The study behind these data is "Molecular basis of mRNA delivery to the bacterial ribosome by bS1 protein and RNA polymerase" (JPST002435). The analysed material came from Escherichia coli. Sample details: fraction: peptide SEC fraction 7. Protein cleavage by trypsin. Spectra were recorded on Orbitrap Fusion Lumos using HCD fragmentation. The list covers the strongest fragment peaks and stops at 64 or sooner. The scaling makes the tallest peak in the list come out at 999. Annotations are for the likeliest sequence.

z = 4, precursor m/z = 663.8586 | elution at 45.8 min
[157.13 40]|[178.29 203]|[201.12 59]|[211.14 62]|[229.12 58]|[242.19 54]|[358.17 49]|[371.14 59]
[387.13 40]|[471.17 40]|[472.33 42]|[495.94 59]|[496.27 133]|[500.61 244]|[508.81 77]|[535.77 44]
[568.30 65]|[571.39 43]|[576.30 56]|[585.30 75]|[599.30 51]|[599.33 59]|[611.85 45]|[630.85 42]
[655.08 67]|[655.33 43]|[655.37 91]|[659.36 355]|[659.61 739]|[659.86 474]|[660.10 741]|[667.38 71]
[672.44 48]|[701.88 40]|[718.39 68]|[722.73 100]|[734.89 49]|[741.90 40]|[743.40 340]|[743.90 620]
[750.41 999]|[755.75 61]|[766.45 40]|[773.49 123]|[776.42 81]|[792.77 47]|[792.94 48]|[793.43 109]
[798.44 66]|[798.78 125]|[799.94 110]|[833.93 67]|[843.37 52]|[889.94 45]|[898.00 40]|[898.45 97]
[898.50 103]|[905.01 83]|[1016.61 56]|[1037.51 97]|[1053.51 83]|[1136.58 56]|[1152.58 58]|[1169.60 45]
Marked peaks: 472.33 is y4 | 571.39 is y5 | 672.44 is y6 | 773.49 is y7 | 1016.61 is y9 | 508.81 is y9²⁺ | 701.88 is y12²⁺ | 750.41 is y13²⁺ | 500.61 is y13³⁺ | 799.94 is y14²⁺ | 905.01 is y16²⁺ | 722.73 is y20³⁺ | 755.75 is y21³⁺ | 798.44 is y22³⁺ | 741.90 is y13-NH3²⁺ | 371.14 is b3-NH3 | 1037.51 is b10-NH3 | 1136.58 is b11-NH3 | 568.30 is b11-H2O²⁺ | 659.36 is precursor-H2O⁴⁺ | 659.61 is precursor-NH3⁴⁺ | 201.12 is internal TV | 211.14 is internal PL | 358.17 is internal NDK | 659.86 is precursor-NH3⁴⁺+i | 660.10 is precursor-NH3⁴⁺+2i | 798.78 is y22³⁺+i
Hits:
1. QMQVGGKDPLVPE[Methyl]ENDKTTVIALR - 45%
2. QMQVGGKDPLVPEE[Methyl]NDKTTVIALR - 45%
The peaks do not settle the modification site.
Source protein: DNA-directed RNA polymerase subunit omega (rpoZ, P0A802)
Taxon: Escherichia coli
Observed mass: 2651.405 Da